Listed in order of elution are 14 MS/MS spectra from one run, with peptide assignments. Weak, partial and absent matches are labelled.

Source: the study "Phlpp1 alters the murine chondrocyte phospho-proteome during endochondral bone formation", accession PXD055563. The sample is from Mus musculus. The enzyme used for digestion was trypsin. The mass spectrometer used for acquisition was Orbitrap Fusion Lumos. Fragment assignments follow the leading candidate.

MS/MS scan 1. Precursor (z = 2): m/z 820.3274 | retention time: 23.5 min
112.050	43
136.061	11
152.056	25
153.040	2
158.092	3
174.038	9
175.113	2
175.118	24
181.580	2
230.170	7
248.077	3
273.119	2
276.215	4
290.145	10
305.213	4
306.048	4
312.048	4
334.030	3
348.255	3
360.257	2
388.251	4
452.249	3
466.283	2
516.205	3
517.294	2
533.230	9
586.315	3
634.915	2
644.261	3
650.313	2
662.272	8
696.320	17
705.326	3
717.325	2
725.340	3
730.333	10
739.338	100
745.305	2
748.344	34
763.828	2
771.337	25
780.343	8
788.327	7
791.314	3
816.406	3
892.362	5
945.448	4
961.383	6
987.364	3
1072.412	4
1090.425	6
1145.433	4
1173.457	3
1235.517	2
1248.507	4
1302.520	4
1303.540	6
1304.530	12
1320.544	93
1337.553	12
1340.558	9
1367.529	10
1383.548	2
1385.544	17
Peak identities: y1-NH3 (158.09), y1 (175.12), y2-NH3 (273.12), y2 (290.15), cleaved tag (305.21), b1 (452.25), y4-NH3 (516.21), b2-CH4SO (517.29), y4 (533.23), y5-H2O (644.26), b3-H3PO4 (650.31), y5 (662.27), precursor-H3PO4++ (771.34), precursor-CH4SO++ (788.33), y6 (791.31), y7 (892.36), y8-H3PO4 (961.38), y9-H3PO4 (1090.43)
Call: [+304.2071]-M[+15.9949]ES[+79.9663]TEENEDR (near certain)

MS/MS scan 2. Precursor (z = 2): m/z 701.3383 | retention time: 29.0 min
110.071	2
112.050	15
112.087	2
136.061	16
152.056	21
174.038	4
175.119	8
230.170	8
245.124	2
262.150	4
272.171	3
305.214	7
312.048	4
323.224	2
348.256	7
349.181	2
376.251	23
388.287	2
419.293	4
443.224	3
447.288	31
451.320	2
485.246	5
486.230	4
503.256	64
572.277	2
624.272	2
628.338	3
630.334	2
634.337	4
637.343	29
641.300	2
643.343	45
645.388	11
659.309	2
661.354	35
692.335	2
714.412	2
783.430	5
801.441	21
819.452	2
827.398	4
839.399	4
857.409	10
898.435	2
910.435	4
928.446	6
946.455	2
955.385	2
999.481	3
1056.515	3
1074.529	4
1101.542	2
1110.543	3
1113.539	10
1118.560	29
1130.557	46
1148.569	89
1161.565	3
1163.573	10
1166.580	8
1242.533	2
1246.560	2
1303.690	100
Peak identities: immonium R-NH3 (112.09), y1 (175.12), y2-NH3 (245.12), y2 (262.15), cleaved tag (305.21), a1 (348.26), y3 (349.18), b1 (376.25), a2 (419.29), b2 (447.29), y5-H2O (485.25), y5-NH3 (486.23), y5 (503.26), y6-H3PO4 (572.28), b4 (645.39), y7-H3PO4 (659.31), precursor-H2O++ (692.34), b5-H2O (714.41), b6-H3PO4 (801.44), y9-H3PO4 (857.41), y10-H3PO4 (928.45), y9 (955.39)
Call: [+304.2071]-AAPTSS[+79.9663]PGSSR (very likely); or [+304.2071]-AAPTS[+79.9663]SPGSSR (long shot)
Localization is not certain.

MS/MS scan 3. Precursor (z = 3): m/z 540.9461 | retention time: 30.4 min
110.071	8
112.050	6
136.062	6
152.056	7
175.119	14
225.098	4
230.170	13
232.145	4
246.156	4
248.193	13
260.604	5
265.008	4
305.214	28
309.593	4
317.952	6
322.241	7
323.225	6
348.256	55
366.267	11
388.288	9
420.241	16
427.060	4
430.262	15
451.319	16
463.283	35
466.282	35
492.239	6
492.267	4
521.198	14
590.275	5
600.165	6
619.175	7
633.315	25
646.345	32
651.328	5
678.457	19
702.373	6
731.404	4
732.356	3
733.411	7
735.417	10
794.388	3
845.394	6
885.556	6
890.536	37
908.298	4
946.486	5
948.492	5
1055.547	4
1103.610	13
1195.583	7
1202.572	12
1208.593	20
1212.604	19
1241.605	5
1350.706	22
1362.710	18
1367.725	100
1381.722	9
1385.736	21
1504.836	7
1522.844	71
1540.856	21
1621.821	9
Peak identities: y1 (175.12), y2 (246.16), cleaved tag (305.21), b1 (420.24), b4-H3PO4 (633.32), y3 (678.46), b6-H3PO4 (845.39), y5 (890.54), y8-H3PO4 (1103.61)
Call: [+304.2071]-DSGS[+79.9663]PDK[+304.2071]AR (likely); or [+304.2071]-DS[+79.9663]GSPDK[+304.2071]AR (long shot)
Localization is not certain.

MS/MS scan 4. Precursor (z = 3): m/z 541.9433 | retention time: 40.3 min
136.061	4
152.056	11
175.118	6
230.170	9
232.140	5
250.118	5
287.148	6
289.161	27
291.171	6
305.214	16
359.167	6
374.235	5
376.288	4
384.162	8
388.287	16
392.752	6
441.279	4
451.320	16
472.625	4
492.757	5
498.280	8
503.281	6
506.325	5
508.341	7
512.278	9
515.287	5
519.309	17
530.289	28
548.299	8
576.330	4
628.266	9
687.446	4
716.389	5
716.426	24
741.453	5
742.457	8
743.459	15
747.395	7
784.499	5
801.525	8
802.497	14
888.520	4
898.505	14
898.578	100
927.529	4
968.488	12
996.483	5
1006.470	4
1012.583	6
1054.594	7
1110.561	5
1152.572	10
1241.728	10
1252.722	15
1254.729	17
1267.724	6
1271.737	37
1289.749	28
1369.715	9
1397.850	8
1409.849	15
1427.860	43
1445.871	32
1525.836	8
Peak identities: cleaved tag (305.21), y4-NH3++ (392.75), y5-NH3++ (441.28), y1 (451.32), b3-H3PO4 (628.27), y3-NH3 (687.45), y4-NH3 (784.50), y4 (801.53), y5 (898.58)
Call: [+304.2071]-S[+79.9663]SS[+79.9663]PPPRK[+304.2071] (toss-up); or [+304.2071]-S[+79.9663]S[+79.9663]SPPPRK[+304.2071] (long shot); or [+304.2071]-SS[+79.9663]S[+79.9663]PPPRK[+304.2071] (long shot)
Localization is not certain.

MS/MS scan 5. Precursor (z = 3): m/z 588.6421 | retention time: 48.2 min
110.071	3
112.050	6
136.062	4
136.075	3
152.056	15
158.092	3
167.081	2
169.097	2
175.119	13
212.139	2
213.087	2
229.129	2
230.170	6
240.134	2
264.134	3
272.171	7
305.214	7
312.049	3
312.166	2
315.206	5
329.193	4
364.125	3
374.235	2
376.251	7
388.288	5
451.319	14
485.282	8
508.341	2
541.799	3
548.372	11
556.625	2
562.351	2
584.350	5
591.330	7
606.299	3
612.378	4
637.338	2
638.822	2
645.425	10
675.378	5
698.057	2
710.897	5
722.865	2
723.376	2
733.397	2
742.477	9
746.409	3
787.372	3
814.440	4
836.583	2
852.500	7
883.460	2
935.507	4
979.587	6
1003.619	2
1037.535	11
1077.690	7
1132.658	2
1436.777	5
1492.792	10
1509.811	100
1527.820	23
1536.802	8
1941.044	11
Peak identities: y1-NH3 (158.09), y1 (175.12), y2-NH3 (229.13), int PAA (240.13), cleaved tag (305.21), b3++ (315.21), b1 (376.25), y5 (485.28), b8-H3PO4++ (541.80), y6 (584.35), b9-H3PO4++ (591.33), b3-NH3 (612.38), b11-H3PO4++ (675.38), b12-H3PO4++ (710.90), b13-H3PO4++ (746.41), y8 (814.44), b6-H3PO4 (852.50), y9-H3PO4 (883.46), y11-H3PO4 (1037.54)
Call: [+304.2071]-APRPGS[+79.9663]TEVPAAAR (near certain)

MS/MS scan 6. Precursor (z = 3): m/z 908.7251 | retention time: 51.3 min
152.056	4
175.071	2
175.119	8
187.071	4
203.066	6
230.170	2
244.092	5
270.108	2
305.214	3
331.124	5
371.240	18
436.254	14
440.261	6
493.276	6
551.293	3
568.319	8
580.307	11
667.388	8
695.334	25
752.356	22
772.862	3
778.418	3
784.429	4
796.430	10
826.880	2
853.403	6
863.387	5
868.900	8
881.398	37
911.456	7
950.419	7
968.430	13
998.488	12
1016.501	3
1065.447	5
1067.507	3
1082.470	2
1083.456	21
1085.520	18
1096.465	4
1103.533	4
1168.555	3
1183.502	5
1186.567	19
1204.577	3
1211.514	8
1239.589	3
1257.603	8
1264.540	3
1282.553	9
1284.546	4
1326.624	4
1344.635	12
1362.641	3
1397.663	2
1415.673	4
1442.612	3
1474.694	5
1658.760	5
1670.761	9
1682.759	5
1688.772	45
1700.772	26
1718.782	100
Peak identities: int SS (175.07), y1 (175.12), int GE (187.07), int SD (203.07), int DQ (244.09), cleaved tag (305.21), int SDQ (331.12), y3 (371.24), b1 (436.25), y4-H3PO4 (440.26), b2 (493.28), y5-H3PO4 (568.32), b3 (580.31), y6-H3PO4 (667.39), b4 (695.33), b5 (752.36), y7-H3PO4 (796.43), a6 (853.40), b6-H2O (863.39), b6 (881.40), y8-H3PO4 (911.46), b7-H2O (950.42), b7 (968.43), y9-H3PO4 (998.49), b8-H2O (1065.45), b8 (1083.46), y10-H3PO4 (1085.52), y9 (1096.47), y10 (1183.50), y11-H3PO4 (1186.57), b9 (1211.51), y12-H3PO4 (1257.60), b10-H2O (1264.54), b10 (1282.55), y11 (1284.55), y13-H3PO4 (1344.64), y14-H3PO4 (1415.67), y13 (1442.61), y16-H3PO4 (1658.76)
Call: [+304.2071]-MGSDGESDQASATSSDEVQS[+79.9663]PVR (near certain)

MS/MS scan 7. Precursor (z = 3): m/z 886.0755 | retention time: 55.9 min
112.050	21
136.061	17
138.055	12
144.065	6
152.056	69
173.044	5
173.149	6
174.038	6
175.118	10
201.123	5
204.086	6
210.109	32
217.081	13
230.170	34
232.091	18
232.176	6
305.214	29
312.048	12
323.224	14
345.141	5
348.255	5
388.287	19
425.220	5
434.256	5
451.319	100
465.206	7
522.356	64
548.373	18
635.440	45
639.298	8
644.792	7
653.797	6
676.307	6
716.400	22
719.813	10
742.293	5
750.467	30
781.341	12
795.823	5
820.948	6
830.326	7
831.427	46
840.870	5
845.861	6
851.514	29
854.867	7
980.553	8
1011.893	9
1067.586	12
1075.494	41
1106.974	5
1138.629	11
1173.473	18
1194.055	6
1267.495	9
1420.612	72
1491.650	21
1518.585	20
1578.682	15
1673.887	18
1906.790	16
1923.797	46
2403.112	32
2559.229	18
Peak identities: int DT (217.08), cleaved tag (305.21), y1 (451.32), b5++ (465.21), y2 (522.36), y3 (635.44), b4-H3PO4 (716.40), y4 (750.47), b12-NH3++ (830.33), b5-H3PO4 (831.43), y5 (851.51), y6 (980.55), y7 (1067.59), b7-H3PO4 (1075.49), y8 (1138.63), b7 (1173.47), b10-H3PO4 (1420.61), b11-H3PO4 (1491.65), b10 (1518.59), b12-H3PO4 (1578.68), b15-H3PO4 (1923.80)
Call: [+304.2071]-GRES[+79.9663]DEDTEDASETDLAK[+304.2071] (near certain)

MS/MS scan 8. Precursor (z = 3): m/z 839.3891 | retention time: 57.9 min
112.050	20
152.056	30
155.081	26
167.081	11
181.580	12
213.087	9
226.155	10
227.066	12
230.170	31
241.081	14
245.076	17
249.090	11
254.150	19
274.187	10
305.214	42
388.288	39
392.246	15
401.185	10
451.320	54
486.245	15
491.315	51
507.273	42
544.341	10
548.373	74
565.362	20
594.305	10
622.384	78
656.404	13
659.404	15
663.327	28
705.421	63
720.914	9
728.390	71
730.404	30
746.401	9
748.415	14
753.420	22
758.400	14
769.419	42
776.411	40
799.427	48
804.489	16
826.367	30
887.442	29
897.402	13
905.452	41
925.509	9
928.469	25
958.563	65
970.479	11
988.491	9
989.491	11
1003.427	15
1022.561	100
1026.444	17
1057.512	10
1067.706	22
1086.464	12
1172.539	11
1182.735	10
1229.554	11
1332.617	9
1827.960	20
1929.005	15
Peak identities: int PGV (254.15), cleaved tag (305.21), b1 (392.25), int PGVM[+15.9949] (401.19), y1 (451.32), b2 (507.27), y2 (565.36), b3 (594.31), y3 (622.38), b4-H3PO4 (663.33), y4-CH4SO (705.42), y4 (769.42), b5-H3PO4 (776.41), y5-CH4SO (804.49), b6-H3PO4 (905.45), y6 (925.51), y7-CH4SO (958.56), b6 (1003.43), y7 (1022.56), b7-H2O (1086.46)
Call: [+304.2071]-SDSS[+79.9663]LETM[+15.9949]ENPGVM[+15.9949]GNK[+304.2071] (near certain)

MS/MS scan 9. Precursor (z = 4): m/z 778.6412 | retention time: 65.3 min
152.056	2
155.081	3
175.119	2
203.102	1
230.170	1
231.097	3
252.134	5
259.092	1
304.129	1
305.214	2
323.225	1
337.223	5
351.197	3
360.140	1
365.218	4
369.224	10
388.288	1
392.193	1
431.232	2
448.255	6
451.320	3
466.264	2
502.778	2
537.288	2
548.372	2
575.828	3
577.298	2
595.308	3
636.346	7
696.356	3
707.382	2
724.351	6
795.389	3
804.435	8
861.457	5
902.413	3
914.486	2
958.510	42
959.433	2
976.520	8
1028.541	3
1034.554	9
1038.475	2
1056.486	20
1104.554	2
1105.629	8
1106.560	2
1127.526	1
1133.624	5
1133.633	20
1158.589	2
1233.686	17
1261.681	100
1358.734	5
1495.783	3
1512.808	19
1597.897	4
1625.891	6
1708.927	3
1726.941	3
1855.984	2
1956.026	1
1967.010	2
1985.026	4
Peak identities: int PG (155.08), y1 (175.12), int TE-CO (203.10), int TE (231.10), int PPG (252.13), int EE (259.09), cleaved tag (305.21), int TEE (360.14), b4-NH3++ (365.22), y3 (369.22), y9-H3PO4++ (431.23), int PPGLT (466.26), int PPGLTE (595.31), y6-H3PO4 (636.35), y7-H3PO4 (707.38), y8-H3PO4 (804.44), y9-H3PO4 (861.46), y8 (902.41), y10-H3PO4 (958.51), y9 (959.43), b17++ (1028.54), b7 (1034.55), y10-H2O (1038.48), y10 (1056.49), a8 (1105.63), y11 (1127.53), b8 (1133.62), y12-H3PO4 (1158.59), a9 (1233.69), b9 (1261.68), b10 (1358.73), b12-NH3 (1495.78), b12 (1512.81), a13 (1597.90), b13 (1625.89), b14-H2O (1708.93), b14 (1726.94), b15 (1855.98), b16-H2O (1967.01), b16 (1985.03)
Call: [+304.2071]-RTPSNSSVQPPGLTEEAPGPAS[+79.9663]PTPPR (toss-up); or [+304.2071]-RTPSNSSVQPPGLTEEAPGPASPT[+79.9663]PPR (toss-up)
Localization is not certain.

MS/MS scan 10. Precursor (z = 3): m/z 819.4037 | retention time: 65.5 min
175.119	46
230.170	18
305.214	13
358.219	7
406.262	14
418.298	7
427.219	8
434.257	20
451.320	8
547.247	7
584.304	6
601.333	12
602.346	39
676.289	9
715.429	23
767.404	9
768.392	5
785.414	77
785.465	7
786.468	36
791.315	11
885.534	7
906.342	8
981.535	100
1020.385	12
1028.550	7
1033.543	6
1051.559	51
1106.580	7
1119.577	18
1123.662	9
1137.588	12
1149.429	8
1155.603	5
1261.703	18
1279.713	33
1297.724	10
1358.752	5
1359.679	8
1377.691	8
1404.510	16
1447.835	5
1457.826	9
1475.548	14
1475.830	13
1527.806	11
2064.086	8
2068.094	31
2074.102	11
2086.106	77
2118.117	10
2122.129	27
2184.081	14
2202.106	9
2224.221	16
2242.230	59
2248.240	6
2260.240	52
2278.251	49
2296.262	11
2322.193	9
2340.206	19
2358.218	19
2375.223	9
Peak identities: y1 (175.12), cleaved tag (305.21), b1 (406.26), int PTLD (427.22), y5-NH3 (584.30), y5 (601.33), y7-H2O (767.40), y7-NH3 (768.39), y7 (785.41), y9 (981.54), b5-H3PO4 (1123.66), y11-H3PO4 (1137.59), b7-H3PO4 (1377.69)
Call: [+304.2071]-TS[+79.9663]SK[+304.2071]ESS[+79.9663]PVPSPTLDR (toss-up); or [+304.2071]-TSS[+79.9663]K[+304.2071]ESS[+79.9663]PVPSPTLDR (long shot); or [+304.2071]-TS[+79.9663]SK[+304.2071]ES[+79.9663]SPVPSPTLDR (long shot)
Localization is not certain.

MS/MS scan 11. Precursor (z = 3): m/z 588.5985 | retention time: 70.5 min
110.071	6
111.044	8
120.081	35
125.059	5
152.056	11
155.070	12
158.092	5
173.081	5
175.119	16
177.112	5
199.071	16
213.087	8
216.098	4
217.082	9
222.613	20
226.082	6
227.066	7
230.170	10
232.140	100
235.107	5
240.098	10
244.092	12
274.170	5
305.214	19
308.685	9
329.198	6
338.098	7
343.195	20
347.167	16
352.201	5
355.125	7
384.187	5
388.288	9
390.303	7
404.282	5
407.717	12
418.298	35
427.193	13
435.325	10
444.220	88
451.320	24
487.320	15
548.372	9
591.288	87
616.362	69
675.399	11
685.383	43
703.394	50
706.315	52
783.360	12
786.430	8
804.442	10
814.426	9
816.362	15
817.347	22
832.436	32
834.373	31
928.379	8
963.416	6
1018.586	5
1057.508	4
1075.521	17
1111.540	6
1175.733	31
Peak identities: immonium F (120.08), y1-NH3 (158.09), y1 (175.12), int ES-H2O (199.07), int PD (213.09), int QD-CO (216.10), int ES (217.08), y4++ (222.61), y2 (232.14), int QD (244.09), cleaved tag (305.21), y3 (347.17), a1 (390.30), b1 (418.30), y4-NH3 (427.19), y4 (444.22), b2-H3PO4 (487.32), y5 (591.29), b3-H3PO4 (616.36), b4-H3PO4 (703.39), y6 (706.32), b4-H2O (783.36), y7-H2O (816.36), y7-NH3 (817.35), b5-H3PO4 (832.44), y7 (834.37), y8 (963.42), b7-H3PO4 (1075.52)
Call: [+304.2071]-LS[+79.9663]ESEQDFPDGR (near certain)

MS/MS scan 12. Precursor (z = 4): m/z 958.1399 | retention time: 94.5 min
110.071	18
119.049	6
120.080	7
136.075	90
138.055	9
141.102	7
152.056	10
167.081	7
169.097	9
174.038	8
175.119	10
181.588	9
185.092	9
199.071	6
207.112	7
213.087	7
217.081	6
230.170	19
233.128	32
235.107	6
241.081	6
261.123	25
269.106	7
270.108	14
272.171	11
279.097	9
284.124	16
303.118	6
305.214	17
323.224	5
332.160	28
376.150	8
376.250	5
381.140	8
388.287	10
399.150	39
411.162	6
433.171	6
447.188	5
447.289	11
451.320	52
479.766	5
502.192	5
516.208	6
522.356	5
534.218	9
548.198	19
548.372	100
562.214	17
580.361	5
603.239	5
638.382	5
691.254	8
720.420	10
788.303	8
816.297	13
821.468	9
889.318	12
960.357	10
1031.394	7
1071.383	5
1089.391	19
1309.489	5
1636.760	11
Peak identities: immonium H (110.07), immonium Y (136.08), int PGD (270.11), int PAD (284.12), cleaved tag (305.21), int YPA (332.16), int YDP (376.15), int PADD (399.15), int HTGD (411.16), int YPGD (433.17), int YPAD (447.19), y1 (451.32), y6++ (479.77), int PGDYD (548.20), y2 (548.37), int PADDY (562.21), b6 (691.25), y4 (720.42), y5 (821.47), y12 (1636.76)
Call: [+42.0106]-SYPADDYESEAAYDPY[+79.9663]AYPGDYDMHTGDPK[+304.2071] (long shot); or [+42.0106]-SYPADDYES[+79.9663]EAAYDPYAYPGDYDMHTGDPK[+304.2071] (long shot); or [+42.0106]-SYPADDYESEAAYDPYAY[+79.9663]PGDYDMHTGDPK[+304.2071] (long shot); or [+42.0106]-SYPADDYESEAAY[+79.9663]DPYAYPGDYDMHTGDPK[+304.2071] (long shot)
Localization is not certain.

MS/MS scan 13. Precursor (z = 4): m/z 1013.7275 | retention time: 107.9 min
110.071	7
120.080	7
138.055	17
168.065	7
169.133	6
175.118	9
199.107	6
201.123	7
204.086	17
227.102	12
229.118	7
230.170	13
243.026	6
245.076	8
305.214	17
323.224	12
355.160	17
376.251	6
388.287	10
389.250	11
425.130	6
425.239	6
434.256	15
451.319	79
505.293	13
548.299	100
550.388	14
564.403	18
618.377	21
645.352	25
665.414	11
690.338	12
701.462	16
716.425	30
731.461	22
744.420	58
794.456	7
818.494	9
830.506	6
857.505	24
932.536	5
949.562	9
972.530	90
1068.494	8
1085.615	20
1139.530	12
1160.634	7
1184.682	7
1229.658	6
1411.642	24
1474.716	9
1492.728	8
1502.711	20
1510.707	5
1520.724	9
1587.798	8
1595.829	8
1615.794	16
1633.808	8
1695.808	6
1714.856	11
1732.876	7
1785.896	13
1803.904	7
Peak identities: immonium H (110.07), immonium F (120.08), int PE-CO (199.11), int LD-CO (201.12), int PE (227.10), int LD (229.12), cleaved tag (305.21), int PEQ (355.16), int PVLD (425.24), b1 (434.26), y1 (451.32), b2 (548.30), y2 (564.40), b3 (645.35), y3 (701.46), a4 (716.43), b4 (744.42), y4 (830.51), b5 (857.51), b6 (972.53), b7 (1085.62), y7-H3PO4 (1160.63), b8 (1184.68)
Call: [+304.2071]-ENPVLDIVSNPEQSAVEQGDSNS[+79.9663]S[+79.9663]FNEHLK[+304.2071] (long shot); or [+304.2071]-ENPVLDIVSNPEQSAVEQGDS[+79.9663]NSS[+79.9663]FNEHLK[+304.2071] (long shot); or [+304.2071]-ENPVLDIVSNPEQS[+79.9663]AVEQGDSNSS[+79.9663]FNEHLK[+304.2071] (long shot); or [+304.2071]-ENPVLDIVS[+79.9663]NPEQSAVEQGDSNSS[+79.9663]FNEHLK[+304.2071] (long shot)
Localization is not certain.

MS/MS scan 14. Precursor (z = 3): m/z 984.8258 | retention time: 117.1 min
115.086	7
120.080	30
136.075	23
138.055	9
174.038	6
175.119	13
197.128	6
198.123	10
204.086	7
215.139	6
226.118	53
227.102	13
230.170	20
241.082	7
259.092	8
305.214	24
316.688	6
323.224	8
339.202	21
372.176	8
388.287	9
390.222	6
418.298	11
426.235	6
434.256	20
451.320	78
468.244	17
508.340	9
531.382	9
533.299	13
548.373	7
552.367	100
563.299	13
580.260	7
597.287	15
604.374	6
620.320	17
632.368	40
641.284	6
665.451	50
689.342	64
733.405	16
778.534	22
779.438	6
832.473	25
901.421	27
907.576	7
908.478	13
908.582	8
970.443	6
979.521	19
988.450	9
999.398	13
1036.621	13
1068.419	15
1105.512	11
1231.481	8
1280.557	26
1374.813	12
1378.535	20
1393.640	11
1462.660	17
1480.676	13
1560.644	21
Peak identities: immonium Y (136.08), int IT-H2O (197.13), int PQ-CO (198.12), int IT (215.14), int PQ (226.12), int EE-H2O (241.08), int EE (259.09), cleaved tag (305.21), int PQL (339.20), int LEE (372.18), int LSPQ (426.24), b1 (434.26), y1 (451.32), int PQLE (468.24), y2 (552.37), b2 (563.30), int PQLEE (597.29), b3 (620.32), y3 (665.45), b4-H3PO4 (689.34), y4 (778.53), b6-H3PO4 (901.42), y5 (907.58), y5 isotope (908.58), b7-H3PO4 (988.45), b6 (999.40), y6 (1036.62), b7-H2O (1068.42), b8-H2O (1231.48), b9-H3PO4 (1280.56), y9 (1374.81), b9 (1378.54), b10-H3PO4 (1393.64), b11-H3PO4 (1480.68), b11-H2O (1560.64)
Call: [+304.2071]-EEGS[+79.9663]PDSYELSPQLEELITK[+304.2071] (near certain)